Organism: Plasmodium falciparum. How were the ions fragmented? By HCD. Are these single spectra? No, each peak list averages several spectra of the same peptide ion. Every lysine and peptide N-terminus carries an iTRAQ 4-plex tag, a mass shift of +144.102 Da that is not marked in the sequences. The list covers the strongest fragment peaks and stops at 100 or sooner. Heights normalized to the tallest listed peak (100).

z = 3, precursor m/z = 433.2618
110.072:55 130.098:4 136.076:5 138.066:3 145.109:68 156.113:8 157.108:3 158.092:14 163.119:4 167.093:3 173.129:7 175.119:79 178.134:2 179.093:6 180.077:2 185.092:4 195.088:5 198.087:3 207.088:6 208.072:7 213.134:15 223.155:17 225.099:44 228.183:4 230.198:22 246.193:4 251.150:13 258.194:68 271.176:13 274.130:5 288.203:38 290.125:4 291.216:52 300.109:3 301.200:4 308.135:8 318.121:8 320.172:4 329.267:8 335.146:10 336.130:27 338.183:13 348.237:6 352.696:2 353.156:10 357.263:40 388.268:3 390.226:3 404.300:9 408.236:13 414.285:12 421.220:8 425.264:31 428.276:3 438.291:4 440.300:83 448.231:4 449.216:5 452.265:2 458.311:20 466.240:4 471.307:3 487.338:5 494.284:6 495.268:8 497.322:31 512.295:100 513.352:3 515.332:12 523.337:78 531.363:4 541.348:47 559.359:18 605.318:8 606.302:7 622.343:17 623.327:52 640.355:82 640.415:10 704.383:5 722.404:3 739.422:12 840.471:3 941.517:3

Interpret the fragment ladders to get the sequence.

The precursor, m/z 433.2618 with charge state 3+, has neutral mass 1296.764 Da.

Starting from water plus a proton (19.018), the y series reads from the C-terminus:
y1 175.119: +156.101 = R
y2 288.203: +113.084 = L/I
y3 425.264: +137.061 = H
y4 512.295: +87.031 = S
y5 640.355: +128.060 = Q
y6 739.422: +99.067 = V
y7 840.471: +101.049 = T
y8 941.517: +101.046 = T
Gap from the last y ion to MH+: 356.25 = maybe L/I + V, after taking off the terminal +144.10; order not shown

b series, N-terminal end first, starting from the mass of a proton (1.007):
b1 258.194: +257.187 = L/I with the terminal +144.10
b2 357.263: +99.069 = V
b3 458.311: +101.048 = T
b4 559.359: +101.048 = T

LVTTVQSHIR matches; calculated mass 1296.764 Da. Caveat: nothing in these steps tells L from I.

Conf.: confident, 99%
Peak labels: y1+ (175.12); y2+ (288.20); y3+ (425.26); y3++ (213.13); y4+ (512.30); y5+ (640.36); y6+ (739.42); y7+ (840.47); y8+ (941.52); b1+ (258.19); b2+ (357.26); b3+ (458.31); b4+ (559.36); y1-H2O+ (157.11); y1-NH3+ (158.09); y2-NH3+ (271.18); y3-NH3+ (408.24); y4-H2O+ (494.28); y4-NH3+ (495.27); y5-H2O+ (622.34); y5-NH3+ (623.33); b3-H2O+ (440.30); b4-H2O+ (541.35); b5-H2O+ (640.42); a1+ (230.20); a2+ (329.27); a4+ (531.36); int(SH-H2O) (207.09); int(HI-CO) (223.16); int(SH) (225.10); int(HI) (251.15); int(SHI-H2O) (320.17); int(QSH-H2O) (335.15); int(SHI) (338.18); int(QSH) (353.16); int(QSHI) (466.24); H immonium (110.07); tag ion (145.11)